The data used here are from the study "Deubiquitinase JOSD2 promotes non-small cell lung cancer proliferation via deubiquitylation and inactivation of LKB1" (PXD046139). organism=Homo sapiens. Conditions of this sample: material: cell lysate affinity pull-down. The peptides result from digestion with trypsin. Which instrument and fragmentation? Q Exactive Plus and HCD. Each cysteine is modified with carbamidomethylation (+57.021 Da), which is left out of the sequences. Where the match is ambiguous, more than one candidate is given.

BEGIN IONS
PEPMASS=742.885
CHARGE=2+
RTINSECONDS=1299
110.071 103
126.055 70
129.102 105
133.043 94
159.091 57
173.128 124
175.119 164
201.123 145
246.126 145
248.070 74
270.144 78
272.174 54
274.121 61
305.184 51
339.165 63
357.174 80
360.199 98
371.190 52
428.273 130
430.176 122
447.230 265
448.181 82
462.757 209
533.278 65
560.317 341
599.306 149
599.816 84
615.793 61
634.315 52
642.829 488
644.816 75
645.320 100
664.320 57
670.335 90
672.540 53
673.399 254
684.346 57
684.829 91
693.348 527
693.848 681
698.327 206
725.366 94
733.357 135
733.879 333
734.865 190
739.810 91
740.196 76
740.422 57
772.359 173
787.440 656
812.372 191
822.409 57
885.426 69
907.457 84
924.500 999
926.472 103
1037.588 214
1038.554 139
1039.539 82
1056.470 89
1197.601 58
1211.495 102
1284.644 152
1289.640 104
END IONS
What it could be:
1. VTSCIHNILSGQR, probability 0.99
Chemical formula: C61H105N21O20S
Theoretical neutral mass: 1483.7565 Da
Share of listed intensity explained: 73%
Cleavages seen: 11 of 12
Protein match: Oxysterol-binding protein-related protein 3 (OSBPL3, Q9H4L5)
Species: Homo sapiens
Order taken from the database: G11-Q12
Annotated peaks: 110.07 imm. H, 133.04 imm. C(cam), 173.13 a2, 175.12 y1, 201.12 b2, 246.13 int. CI-CO, 248.07 int. SC, 270.14 b3-H2O, 274.12 int. CI, 360.20 y3, 430.18 b4-H2O, 447.23 y4, 448.18 b4, 462.76 y8^2, 560.32 y5, 599.31 y10^2, 634.32 y11-NH3^2, 642.83 y11^2, 670.34 a6, 673.40 y6, 684.35 y12-H2O^2, 684.83 y12-NH3^2, 693.35 y12^2, 693.85 y12^2 M+1, 698.33 b6, 733.88 prec-H2O^2, 787.44 y7, 812.37 b7, 907.46 b8-H2O, 924.50 y8, 1037.59 y9, 1197.60 y10, 1284.64 y11